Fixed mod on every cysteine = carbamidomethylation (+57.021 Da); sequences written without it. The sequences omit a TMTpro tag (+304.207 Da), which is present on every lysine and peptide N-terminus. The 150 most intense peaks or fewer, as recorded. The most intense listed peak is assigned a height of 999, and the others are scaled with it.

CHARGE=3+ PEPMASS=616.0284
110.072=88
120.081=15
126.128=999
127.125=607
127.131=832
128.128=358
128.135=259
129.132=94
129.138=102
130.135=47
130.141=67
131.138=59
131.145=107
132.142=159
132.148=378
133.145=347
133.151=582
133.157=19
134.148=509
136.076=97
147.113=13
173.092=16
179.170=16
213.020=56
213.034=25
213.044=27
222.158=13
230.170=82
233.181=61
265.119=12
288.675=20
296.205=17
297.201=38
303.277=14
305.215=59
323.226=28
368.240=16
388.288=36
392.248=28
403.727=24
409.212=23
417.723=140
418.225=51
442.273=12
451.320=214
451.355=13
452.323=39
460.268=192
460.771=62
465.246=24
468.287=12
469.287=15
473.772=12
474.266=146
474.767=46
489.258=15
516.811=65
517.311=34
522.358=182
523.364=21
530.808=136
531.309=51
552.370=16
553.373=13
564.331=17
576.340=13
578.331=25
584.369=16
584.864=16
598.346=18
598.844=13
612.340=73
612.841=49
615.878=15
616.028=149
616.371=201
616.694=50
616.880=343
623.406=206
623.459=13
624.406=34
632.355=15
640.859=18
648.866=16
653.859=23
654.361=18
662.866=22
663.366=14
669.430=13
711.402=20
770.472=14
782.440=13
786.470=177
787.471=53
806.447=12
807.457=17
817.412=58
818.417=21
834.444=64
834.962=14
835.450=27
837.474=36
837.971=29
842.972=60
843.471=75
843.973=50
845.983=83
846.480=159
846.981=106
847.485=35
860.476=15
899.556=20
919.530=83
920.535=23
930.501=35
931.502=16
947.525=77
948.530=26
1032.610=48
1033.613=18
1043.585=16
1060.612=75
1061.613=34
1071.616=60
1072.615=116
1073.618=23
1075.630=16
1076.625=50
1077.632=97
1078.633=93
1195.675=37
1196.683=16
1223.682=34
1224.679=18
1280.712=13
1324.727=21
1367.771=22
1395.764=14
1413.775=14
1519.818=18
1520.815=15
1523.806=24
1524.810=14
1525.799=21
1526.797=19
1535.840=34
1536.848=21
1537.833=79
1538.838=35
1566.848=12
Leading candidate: RDGSNIIYTAK
Match confidence: almost certain
Modified residues: only the fixed ones | Elemental formula: C69[13C]14H138N18[15N]4O24 | Error: +1.5 ppm | Explained intensity: 71% | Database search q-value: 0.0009 | Protein match: DnaJ homolog subfamily B member 4 (DNAJB4, Q9UDY4) | Protein's organism: Homo sapiens | Measured neutral mass: 1845.063 Da
Peak assignments: y1 451.32 | y2 522.36 | y3 623.41 | y4 786.47 | y5 899.56 | b2 576.34 | b2^2 288.68 | b5 834.44 | b5^2 417.72 | b6 947.53 | b6^2 474.27 | b7 1060.61 | b7^2 530.81 | b8 1223.68 | b8^2 612.34 | b9 1324.73 | b9^2 662.87 | b10 1395.76 | b5-17 817.41 | b5-17^2 409.21 | b6-17 930.50 | b7-17 1043.59 | b9-18^2 653.86 | a5 806.45 | a6 919.53 | a7 1032.61 | a8 1195.68 | a10 1367.77 | parent^3 616.03 | int(TA) 173.09 | int(YT) 265.12 | imm. Y 136.08 | tag ion 305.22 | tag reporter 126.13 | tag reporter 127.13 | tag reporter 127.13 | tag reporter 128.13 | tag reporter 128.14 | tag reporter 129.13 | tag reporter 129.14 | tag reporter 130.14 | tag reporter 130.14 | tag reporter 131.14 | tag reporter 131.15 | tag reporter 132.14 | tag reporter 132.15 | tag reporter 133.15 | tag reporter 133.15 | tag reporter 133.16 | tag reporter 134.15 | b5^2 M+1 418.23 | y1 M+1 452.32 | b6^2 M+1 474.77 | y2 M+1 523.36 | b7^2 M+1 531.31 | b8^2 M+1 612.84 | y3 M+1 624.41 | b9-18^2 M+1 654.36 | b9^2 M+1 663.37 | y4 M+1 787.47 | b5-17 M+1 818.42 | b5 M+1 835.45 | a6 M+1 920.54 | b6-17 M+1 931.50 | b6 M+1 948.53 | a7 M+1 1033.61 | b7 M+1 1061.61 | a8 M+1 1196.68 | b8 M+1 1224.68

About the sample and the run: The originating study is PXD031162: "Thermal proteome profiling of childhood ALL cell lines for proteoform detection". This one is from Homo sapiens. Recorded for this sample: material: cells; health: childhood B cell precursor acute lymphoblastic leukemia; extract: soluble protein after heat treatment; fraction: 56. Digestion of the proteins employed trypsin. Data were collected with HCD fragmentation on Q Exactive HF.